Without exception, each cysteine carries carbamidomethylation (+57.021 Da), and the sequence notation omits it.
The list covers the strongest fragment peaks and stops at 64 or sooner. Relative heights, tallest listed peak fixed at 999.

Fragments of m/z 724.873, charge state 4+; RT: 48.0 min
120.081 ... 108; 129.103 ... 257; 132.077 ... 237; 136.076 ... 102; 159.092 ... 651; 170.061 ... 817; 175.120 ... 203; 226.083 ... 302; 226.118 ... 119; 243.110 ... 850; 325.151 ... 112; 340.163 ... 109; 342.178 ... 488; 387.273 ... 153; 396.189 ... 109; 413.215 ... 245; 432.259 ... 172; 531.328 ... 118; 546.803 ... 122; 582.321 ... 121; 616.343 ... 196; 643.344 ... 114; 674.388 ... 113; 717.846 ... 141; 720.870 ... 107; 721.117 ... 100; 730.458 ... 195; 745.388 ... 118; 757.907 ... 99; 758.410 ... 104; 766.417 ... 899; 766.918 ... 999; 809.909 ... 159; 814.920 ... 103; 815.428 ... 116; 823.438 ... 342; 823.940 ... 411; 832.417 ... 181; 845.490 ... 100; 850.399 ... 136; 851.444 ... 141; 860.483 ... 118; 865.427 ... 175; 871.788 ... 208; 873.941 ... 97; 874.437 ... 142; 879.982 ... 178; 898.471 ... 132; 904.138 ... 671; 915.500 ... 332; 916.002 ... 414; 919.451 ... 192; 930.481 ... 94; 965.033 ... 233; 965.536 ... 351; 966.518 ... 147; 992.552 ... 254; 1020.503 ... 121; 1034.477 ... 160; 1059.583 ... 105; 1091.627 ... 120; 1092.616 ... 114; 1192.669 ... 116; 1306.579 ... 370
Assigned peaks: 159.092 immonium W, 175.120 y1, 387.273 y3, 616.343 y5, 717.846 y13^2+, 745.388 y6, 809.909 y15^2+, 832.417 y7, 850.399 b9-NH3, 865.427 y16-NH3^2+, 871.788 y26^3+, 873.941 y16^2+, 874.437 y16^2+ M+1, 904.138 y27^3+, 919.451 y8, 930.481 y17^2+, 1020.503 b11-NH3, 1034.477 y9, 1306.579 y12
Best hit: WPGNGRAGAVALQALKGSQDSSENDLVR
ID confidence: firm
Molecular formula: C122H198N40O42
Monoisotopic mass: 2895.4587 Da
Protein match: Villin-like protein (VILL, O15195)
Residues: 745-772
Organism: Homo sapiens

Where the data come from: Sample species: Homo sapiens. Digestion: trypsin. Fragmentation method: HCD.